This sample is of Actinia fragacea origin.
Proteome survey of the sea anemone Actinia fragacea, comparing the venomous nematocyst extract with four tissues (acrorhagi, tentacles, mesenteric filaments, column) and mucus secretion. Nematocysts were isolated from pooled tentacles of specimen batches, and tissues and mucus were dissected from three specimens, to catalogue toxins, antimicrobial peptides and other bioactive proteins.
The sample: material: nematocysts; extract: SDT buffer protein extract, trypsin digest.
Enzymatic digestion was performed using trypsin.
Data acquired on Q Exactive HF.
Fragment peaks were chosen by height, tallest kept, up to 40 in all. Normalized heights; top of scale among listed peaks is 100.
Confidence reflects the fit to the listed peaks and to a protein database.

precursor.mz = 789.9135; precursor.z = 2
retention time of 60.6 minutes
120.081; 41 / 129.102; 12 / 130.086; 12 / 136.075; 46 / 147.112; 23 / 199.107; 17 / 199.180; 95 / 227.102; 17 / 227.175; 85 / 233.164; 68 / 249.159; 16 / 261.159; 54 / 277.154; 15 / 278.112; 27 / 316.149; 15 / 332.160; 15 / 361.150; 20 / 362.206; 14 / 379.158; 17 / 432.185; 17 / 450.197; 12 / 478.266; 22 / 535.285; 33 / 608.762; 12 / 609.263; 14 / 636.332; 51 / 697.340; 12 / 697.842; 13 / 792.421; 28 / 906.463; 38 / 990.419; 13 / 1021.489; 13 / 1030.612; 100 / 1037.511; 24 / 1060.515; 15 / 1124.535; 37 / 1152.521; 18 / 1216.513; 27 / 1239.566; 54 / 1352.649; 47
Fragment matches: 199.180 [a2], 227.175 [b2], 1239.566 [y12], 636.332 [y6], 1352.649 [y13], 136.075 [imm(Y)], 906.463 [y9], 1124.535 [y11], 535.285 [y5], 792.421 [y8], 1037.511 [y10], 147.112 [y1], 478.266 [y4], 316.149 [internal-LDS], 332.160 [internal-PYA], 129.102 [y1-H2O], 130.086 [y1-NH3]
Best match: LLLDSMNGVTGPYAK [near certain, 99%]
Modifications: none
Formula: C70H115N17O22S
Cleavages seen: 10 of 14
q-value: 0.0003
Protein match: phosphoglucomutase (alpha-D-glucose-1,6-bisphosphate-dependent) (LOC116307973, A0A6P8J8R7)
Residues whose order the peaks leave open: G8-V9, P12-A14